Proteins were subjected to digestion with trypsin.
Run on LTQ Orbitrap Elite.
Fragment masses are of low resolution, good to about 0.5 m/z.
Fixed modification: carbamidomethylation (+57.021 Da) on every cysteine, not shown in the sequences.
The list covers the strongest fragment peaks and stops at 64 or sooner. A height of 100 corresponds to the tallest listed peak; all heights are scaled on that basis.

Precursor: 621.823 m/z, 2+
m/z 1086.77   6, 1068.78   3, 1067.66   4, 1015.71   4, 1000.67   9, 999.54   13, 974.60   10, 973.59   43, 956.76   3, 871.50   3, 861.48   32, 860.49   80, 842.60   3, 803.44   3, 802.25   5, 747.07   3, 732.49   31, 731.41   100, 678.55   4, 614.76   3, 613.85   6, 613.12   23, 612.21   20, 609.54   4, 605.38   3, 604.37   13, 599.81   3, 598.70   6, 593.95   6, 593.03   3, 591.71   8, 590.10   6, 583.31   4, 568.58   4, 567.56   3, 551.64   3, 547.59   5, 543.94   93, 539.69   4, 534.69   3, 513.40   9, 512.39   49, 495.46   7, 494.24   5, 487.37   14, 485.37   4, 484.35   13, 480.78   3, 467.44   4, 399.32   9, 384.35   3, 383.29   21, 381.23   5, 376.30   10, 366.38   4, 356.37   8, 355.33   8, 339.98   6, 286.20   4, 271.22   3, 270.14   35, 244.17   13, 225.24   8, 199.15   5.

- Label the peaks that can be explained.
  244.17 y2
270.14 b3
355.33 a4
383.29 b4
384.35 b4 M+1
484.35 a5
487.37 y8++
512.39 b5
513.40 b5 M+1
543.94 y9++
609.54 b6
613.12 prec-H2O++
731.41 y6
732.49 y6 M+1
860.49 y7
861.48 y7 M+1
973.59 y8
974.60 y8 M+1
999.54 b9
1000.67 b9 M+1

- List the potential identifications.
  GVIIEPCTEPK
ID confidence: 99%